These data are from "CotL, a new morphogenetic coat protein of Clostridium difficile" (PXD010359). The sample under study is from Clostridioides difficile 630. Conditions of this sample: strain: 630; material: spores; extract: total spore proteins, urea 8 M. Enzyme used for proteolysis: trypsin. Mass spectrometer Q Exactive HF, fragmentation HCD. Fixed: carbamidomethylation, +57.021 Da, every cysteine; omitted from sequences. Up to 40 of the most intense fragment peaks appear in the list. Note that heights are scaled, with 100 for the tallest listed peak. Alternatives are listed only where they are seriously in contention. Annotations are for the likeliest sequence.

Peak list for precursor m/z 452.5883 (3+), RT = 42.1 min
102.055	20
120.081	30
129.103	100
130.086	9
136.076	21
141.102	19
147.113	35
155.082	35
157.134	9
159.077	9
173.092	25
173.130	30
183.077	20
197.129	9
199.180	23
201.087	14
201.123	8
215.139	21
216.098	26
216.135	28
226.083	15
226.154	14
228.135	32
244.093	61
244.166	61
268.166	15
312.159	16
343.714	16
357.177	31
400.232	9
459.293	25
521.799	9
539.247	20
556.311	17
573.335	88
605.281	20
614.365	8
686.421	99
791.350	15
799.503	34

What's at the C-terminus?
Lysine (K)

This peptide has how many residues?
Residues: 12.

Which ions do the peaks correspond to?
y1 (147.11) | y2 (244.17) | y4 (459.29) | y5 (573.34) | y6 (686.42) | y6++ (343.71) | y7 (799.50) | y9++ (521.80) | b2 (201.09) | y1-H2O (129.10) | y1-NH3 (130.09) | y2-H2O (226.15) | y5-NH3 (556.31) | b2-H2O (183.08) | b5-H2O (539.25) | a1 (102.06) | a2 (173.09) | int. NE-CO (216.10) | int. SK (216.14) | int. NE-H2O (226.08) | int. IN (228.14) | int. NE (244.09) | int. INE (357.18)

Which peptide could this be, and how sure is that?
1. EAINEIINSKPK	high, 99%

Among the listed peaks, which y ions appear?
y1, y2, y4, y5, y6, y7 and y9.